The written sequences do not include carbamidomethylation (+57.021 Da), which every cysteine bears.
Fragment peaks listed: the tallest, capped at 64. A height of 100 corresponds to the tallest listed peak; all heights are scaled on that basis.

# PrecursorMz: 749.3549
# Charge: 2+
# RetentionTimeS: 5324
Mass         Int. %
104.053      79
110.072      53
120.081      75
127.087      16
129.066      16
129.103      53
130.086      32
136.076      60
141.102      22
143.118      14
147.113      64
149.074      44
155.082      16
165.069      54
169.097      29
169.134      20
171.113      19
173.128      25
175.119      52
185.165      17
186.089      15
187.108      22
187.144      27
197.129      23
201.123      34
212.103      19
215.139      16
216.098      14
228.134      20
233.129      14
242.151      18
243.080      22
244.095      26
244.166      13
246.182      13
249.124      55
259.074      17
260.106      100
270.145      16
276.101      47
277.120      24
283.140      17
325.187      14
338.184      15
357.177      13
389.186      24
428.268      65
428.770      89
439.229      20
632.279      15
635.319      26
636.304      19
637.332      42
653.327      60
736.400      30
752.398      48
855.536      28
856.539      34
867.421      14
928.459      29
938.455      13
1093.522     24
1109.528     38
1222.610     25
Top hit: M[+15.9949]QLGNADVP[+15.9949]TTRY (confidence 75%)
Neutral mass: 1496.695 Da
Peaks accounted for:
338.18 y2
439.23 y3
653.33 y5
752.40 y6
867.42 y7
938.46 y8
1109.53 y10
1222.61 y11
276.10 b2
389.19 b3
635.32 y5-18
636.30 y5-17
212.10 b2-64
259.07 b2-17
325.19 b3-64
104.05 immonium M
136.08 immonium Y

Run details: The study's record names Caenorhabditis elegans and Homo sapiens. The peptides come from proteins digested with trypsin. Measured on Q Exactive HF (HCD).